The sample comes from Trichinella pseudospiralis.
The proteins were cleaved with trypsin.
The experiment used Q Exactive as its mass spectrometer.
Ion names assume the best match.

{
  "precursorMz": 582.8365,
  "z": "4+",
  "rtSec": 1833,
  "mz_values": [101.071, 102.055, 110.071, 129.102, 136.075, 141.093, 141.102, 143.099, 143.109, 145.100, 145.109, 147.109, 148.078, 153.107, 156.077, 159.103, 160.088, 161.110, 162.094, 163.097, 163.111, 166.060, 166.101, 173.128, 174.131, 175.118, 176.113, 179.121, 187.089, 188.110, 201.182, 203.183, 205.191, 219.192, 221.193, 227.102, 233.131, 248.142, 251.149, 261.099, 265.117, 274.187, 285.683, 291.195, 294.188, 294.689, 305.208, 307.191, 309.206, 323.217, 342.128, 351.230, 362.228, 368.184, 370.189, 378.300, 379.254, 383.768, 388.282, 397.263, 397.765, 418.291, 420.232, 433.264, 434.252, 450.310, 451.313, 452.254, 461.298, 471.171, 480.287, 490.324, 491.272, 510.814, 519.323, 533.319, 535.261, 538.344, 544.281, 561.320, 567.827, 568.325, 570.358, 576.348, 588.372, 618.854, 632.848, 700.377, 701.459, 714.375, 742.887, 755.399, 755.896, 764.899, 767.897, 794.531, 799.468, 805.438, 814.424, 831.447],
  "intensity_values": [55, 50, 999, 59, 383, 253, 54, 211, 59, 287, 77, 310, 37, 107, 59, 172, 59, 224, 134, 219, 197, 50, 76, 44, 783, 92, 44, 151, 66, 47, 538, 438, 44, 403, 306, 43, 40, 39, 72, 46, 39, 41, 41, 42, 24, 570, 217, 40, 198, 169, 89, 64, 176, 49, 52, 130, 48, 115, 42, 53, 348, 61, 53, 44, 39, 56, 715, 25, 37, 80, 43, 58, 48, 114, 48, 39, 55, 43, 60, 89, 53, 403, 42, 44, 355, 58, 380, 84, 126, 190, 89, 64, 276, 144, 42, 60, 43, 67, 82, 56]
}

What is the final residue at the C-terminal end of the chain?
Lysine (K)

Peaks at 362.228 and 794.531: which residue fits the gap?
The residue matching the gap of 432.303 is lysine (K) with an iTRAQ 8-plex tag, residue mass 432.300.

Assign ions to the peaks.
102.06 immonium E
110.07 immonium H
136.08 immonium Y
294.69 y2++
305.21 tag ion
342.13 internal PED
351.23 y3++
362.23 b1
397.77 b2++
451.31 y1
510.81 b4++
568.33 b5++
570.36 y2-H2O
588.37 y2
632.85 b6++
701.46 y3
714.38 b7++
755.90 b8-H2O++
764.90 b8++
767.90 y10++
794.53 b2
805.44 b9-H2O++
814.42 b9++

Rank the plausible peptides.
[iTRAQ8plex]-GK[iTRAQ8plex]PEDEYTVLHK[iTRAQ8plex] (99%)

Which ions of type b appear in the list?
b1, b2, b4, b5, b6, b7, b8 and b9.

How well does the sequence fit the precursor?
The m/z calculates to 582.8386, so the error is -3.6 ppm.